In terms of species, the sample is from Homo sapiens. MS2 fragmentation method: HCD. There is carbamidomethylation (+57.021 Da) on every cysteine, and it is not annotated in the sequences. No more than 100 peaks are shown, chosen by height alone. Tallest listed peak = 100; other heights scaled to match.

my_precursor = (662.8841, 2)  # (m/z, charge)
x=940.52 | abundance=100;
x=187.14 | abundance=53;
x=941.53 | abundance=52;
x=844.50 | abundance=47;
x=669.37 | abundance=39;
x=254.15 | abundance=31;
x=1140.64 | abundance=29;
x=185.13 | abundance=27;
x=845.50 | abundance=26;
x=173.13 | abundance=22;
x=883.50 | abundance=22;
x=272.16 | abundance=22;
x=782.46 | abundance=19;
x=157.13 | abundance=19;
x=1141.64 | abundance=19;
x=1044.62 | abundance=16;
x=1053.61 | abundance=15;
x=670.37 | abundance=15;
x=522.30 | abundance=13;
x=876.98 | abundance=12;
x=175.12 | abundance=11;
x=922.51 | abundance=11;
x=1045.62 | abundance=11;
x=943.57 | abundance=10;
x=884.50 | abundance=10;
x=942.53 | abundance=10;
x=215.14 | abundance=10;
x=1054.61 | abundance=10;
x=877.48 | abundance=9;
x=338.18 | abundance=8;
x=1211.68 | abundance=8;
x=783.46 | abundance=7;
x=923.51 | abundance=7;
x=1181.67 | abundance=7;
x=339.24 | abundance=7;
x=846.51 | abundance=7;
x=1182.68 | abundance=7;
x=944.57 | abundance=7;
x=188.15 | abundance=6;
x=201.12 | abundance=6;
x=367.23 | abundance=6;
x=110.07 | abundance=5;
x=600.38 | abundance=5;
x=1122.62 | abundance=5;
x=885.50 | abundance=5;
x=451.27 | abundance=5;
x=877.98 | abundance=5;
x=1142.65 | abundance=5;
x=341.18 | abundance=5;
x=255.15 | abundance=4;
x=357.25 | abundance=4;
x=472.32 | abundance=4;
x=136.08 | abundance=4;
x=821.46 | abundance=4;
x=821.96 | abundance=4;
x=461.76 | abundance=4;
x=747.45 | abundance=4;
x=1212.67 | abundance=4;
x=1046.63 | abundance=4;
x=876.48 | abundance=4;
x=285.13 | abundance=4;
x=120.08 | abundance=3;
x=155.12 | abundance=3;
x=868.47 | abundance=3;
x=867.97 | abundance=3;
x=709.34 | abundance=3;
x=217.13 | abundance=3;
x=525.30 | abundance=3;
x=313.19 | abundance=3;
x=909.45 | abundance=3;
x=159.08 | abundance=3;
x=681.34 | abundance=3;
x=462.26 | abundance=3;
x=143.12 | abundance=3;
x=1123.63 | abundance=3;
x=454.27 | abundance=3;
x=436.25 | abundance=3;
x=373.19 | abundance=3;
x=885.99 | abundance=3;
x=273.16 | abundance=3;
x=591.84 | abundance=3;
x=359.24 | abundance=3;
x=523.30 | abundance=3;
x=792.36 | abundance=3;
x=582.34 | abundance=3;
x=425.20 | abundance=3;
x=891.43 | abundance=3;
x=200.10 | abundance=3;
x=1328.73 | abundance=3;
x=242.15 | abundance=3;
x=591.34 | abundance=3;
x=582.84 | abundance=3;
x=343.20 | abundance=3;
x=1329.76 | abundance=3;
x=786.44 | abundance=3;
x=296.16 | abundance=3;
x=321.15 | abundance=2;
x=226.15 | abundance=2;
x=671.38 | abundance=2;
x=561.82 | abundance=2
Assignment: LASIGTIFAIYR
Probability: 0.99
Modifications: none; Chemical formula: C63H101N15O16; Calculated monoisotopic mass: 1323.7551 Da; Precursor mass error: -1.1 ppm; Share of listed intensity explained: 68%; Cleavages seen: 11 of 11; Source protein: Fructose-1,6-bisphosphatase isozyme 2 (FBP2, O00757); Measured neutral mass: 1323.754 Da; Stretches of unproven order: none
Assignments:
m/z 940.52: y(8)
m/z 187.14: internal-TI-CO
m/z 941.53: y(8) M+1
m/z 669.37: y(5)
m/z 254.15: b(3)-H2O
m/z 1140.64: y(10)
m/z 185.13: b(2)
m/z 173.13: internal-SI-CO
m/z 883.50: y(7)
m/z 272.16: b(3)
m/z 782.46: y(6)
m/z 157.13: a(2)
m/z 1141.64: y(10) M+1
m/z 1053.61: y(9)
m/z 670.37: y(5) M+1
m/z 522.30: y(4)
m/z 175.12: y(1)
m/z 922.51: y(8)-H2O
m/z 884.50: y(7) M+1
m/z 942.53: y(8) M+2
m/z 215.14: internal-TI
m/z 1054.61: y(9) M+1
m/z 338.18: y(2)
m/z 1211.68: y(11)
m/z 783.46: y(6) M+1
m/z 923.51: y(8)-H2O M+1
m/z 188.15: internal-TI-CO M+1
m/z 201.12: internal-SI
m/z 367.23: b(4)-H2O
m/z 1122.62: y(10)-H2O
m/z 451.27: y(3)
m/z 1142.65: y(10) M+2
m/z 255.15: b(3)-H2O M+1
m/z 136.08: Y immonium
m/z 461.76: y(8)-H2O++
m/z 120.08: F immonium
m/z 525.30: b(6)-H2O
m/z 159.08: internal-AS
m/z 462.26: y(8)-H2O++ M+1
m/z 1123.63: y(10)-H2O M+1
m/z 273.16: b(3) M+1
m/z 523.30: y(4) M+1
m/z 321.15: y(2)-NH3
m/z 671.38: y(5) M+2
m/z 561.82: y(10)-H2O++